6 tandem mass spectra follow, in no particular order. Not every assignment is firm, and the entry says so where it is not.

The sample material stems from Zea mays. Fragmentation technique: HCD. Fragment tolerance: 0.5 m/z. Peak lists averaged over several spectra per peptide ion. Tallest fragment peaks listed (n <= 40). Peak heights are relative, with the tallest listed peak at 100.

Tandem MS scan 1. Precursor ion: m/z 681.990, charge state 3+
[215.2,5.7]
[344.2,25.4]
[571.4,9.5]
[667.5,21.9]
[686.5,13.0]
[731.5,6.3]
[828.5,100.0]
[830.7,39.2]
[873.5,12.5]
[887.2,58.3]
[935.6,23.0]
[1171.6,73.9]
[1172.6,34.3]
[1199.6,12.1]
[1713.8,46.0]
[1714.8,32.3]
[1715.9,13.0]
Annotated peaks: 873.5 [y6+], 830.7 [y13++], 887.2 [y14++ +I], 828.5 [b7+], 1171.6 [b10+ +PMD], 667.5 [b11++ +Y], 1713.8 [b14+ +TYD], 935.6 [b15++ +R], 1199.6 [y9-NH3+], 686.5 [a6+], 1172.6 [b10+ isotope], 1714.8 [b14+ isotope]
Match: DRIETVNPMDYTYDRR
Confidence in the match: 0.90
Lower-ranked matches: none in contention
Calculated monoisotopic mass: 2042.9480 Da

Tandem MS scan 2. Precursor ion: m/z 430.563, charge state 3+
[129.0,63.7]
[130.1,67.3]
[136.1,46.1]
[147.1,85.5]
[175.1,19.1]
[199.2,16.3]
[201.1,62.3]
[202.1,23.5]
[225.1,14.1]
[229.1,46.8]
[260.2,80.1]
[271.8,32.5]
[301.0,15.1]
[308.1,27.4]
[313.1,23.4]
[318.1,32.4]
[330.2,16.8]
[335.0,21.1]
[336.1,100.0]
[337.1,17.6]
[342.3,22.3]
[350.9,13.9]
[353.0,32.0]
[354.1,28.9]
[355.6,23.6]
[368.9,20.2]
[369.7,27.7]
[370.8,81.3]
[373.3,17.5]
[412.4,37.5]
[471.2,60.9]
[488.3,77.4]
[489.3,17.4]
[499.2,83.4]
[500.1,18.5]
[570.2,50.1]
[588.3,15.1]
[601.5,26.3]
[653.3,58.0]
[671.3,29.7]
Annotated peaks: 147.1 [y1+ +K], 260.2 [y2+ +I], 373.3 [y3+ +I], 488.3 [y4+ +D], 601.5 [y5+ +L], 588.3 [b5+], 199.2 [b2-H2O+], 499.2 [b4-H2O+], 671.3 [b6-H2O+], 336.1 [b3-H2O+ or b6-H2O++], 136.1 [Y immonium], 500.1 [b4-H2O+ isotope]
Match: ESHYATLDIIK
Confidence in the match: 0.99
Lower-ranked matches: none in contention
Calculated monoisotopic mass: 1288.6663 Da

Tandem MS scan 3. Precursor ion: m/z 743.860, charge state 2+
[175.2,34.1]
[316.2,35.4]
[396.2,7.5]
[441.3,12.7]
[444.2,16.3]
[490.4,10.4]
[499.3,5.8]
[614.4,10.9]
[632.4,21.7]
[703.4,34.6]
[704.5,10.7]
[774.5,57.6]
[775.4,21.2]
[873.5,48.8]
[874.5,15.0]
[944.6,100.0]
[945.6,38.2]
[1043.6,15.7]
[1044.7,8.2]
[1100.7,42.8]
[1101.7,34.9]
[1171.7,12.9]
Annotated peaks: 175.2 [y1+ +R], 490.4 [y4+ +AED], 632.4 [y6+ +AA], 703.4 [y7+ +A], 774.5 [y8+ +A], 873.5 [y9+ +V], 944.6 [y10+ +A], 1043.6 [y11+ +V], 1100.7 [y12+ +G], 1171.7 [y13+ +A], 316.2 [b3+ +DEA], 444.2 [b5+ +AG], 614.4 [b7+ +VA], 499.3 [b12++], 704.5 [y7+ isotope], 775.4 [y8+ isotope], 874.5 [y9+ isotope], 945.6 [y10+ isotope], 1044.7 [y11+ isotope], 1101.7 [y12+ isotope]
Match: DEAAGVAVAAAAAEDR
Confidence in the match: 0.99
Lower-ranked matches: none in contention
Calculated monoisotopic mass: 1485.7059 Da

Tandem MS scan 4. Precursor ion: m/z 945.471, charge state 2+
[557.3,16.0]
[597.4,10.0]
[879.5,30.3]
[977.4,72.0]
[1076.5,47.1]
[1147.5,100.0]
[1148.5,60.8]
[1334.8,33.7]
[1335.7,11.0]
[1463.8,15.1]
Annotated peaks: 977.4 [y9+], 1076.5 [y10+ +V], 1147.5 [y11+ +A], 557.3 [b5+], 1148.5 [y11+ isotope]
Match: AQDLESVAVVSTELDDAK
Confidence in the match: 0.60
Lower-ranked matches: none in contention

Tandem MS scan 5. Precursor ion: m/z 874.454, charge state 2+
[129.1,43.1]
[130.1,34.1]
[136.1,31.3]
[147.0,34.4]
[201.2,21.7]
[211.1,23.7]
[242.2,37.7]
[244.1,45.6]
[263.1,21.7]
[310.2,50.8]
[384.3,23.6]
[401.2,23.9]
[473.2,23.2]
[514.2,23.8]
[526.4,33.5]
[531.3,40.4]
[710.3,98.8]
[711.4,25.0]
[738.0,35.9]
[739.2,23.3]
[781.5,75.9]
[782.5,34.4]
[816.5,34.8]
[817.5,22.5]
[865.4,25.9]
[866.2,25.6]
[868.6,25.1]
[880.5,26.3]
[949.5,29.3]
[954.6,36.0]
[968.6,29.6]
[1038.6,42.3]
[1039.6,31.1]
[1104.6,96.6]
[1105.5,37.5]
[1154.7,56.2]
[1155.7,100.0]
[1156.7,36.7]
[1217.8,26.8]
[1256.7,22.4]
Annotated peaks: 147.0 [y1+ +K], 310.2 [y2+ +Y], 526.4 [y4+ +SE], 710.3 [y6+ +PS], 880.5 [y8+ +VA], 1104.6 [y10+ +HS], 1217.8 [y11+ +I], 384.3 [b4+], 531.3 [b5+ +F], 868.6 [b8+ +IHS], 1038.6 [b10+ +VA], 129.1 [y1-H2O+], 514.2 [b5-NH3+], 781.5 [b7+ or y7+], 949.5 [b9-H2O+ or y9-H2O+], 865.4 [precursor-H2O++], 136.1 [Y immonium], 711.4 [y6+ isotope], 1039.6 [b10+ isotope], 1105.5 [y10+ isotope]
Match: AALQFIHSVAPSSEYK
Confidence in the match: 0.99
Lower-ranked matches: none in contention
Calculated monoisotopic mass: 1746.8941 Da

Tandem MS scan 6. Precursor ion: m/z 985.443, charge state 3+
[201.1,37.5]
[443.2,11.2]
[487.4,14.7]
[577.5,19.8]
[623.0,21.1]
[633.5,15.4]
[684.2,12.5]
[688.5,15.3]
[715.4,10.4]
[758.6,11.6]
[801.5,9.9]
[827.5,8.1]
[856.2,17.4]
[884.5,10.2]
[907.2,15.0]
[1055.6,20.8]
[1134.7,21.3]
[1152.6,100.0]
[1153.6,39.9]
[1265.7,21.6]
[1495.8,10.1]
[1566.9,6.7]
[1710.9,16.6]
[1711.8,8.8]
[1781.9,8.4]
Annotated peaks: 884.5 [y7+], 1152.6 [y10+ +PGN], 1265.7 [y11+ +L], 633.5 [y11++], 1495.8 [y13+ +DD], 1566.9 [y14+ +A], 1710.9 [y16+ +GS], 856.2 [y16++], 1781.9 [y17+ +A], 201.1 [b2+ +AE], 443.2 [b4+ +IE], 758.6 [b7+ +EDA], 623.0 [b12++], 827.5 [y15++ or b8-H2O+], 1055.6 [y9+ or y20++], 1134.7 [y22++ or y10-H2O+], 1153.6 [y10+ isotope], 1711.8 [y16+ isotope]
Match: AEIEEDASTNLAGSADDLPGNIHDDEQK
Confidence in the match: 0.90
Lower-ranked matches: none in contention
Calculated monoisotopic mass: 2953.3061 Da